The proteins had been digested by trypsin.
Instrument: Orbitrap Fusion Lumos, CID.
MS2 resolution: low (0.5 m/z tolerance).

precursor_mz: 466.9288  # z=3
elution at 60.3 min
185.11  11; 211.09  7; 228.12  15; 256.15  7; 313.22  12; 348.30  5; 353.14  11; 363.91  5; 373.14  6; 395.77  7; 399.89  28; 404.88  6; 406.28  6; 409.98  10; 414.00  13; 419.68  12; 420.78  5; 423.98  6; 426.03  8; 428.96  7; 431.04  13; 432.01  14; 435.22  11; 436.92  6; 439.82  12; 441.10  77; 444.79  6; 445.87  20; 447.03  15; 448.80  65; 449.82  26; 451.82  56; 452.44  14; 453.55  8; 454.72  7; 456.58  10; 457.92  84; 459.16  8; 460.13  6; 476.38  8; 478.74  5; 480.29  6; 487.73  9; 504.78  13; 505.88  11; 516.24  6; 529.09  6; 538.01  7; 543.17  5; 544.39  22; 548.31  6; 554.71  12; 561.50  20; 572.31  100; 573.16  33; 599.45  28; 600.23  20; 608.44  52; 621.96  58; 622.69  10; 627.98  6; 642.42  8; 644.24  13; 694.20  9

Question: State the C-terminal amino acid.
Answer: Lysine, K.

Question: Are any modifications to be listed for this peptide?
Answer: Yes. Mods: carbamidomethylation on the N-terminus.

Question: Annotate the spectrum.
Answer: 228.12 -> a2, 256.15 -> b2, 313.22 -> y3-18, 353.14 -> b6(2+), 572.31 -> y10(2+), 621.96 -> y11(2+), 694.20 -> y6

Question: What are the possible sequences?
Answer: [Carbamidomethyl]-VVLHAQDFTIAK
Reliability: good, 85%

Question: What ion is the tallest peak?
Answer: The identity of the m/z 572.31 peak is y10(2+): the last 10 residues (LHAQDFTIAK), charge 2+.

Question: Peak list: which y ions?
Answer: y6, y10 and y11.

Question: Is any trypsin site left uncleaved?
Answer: Missed sites: 0.

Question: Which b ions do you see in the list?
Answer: b2 and b6.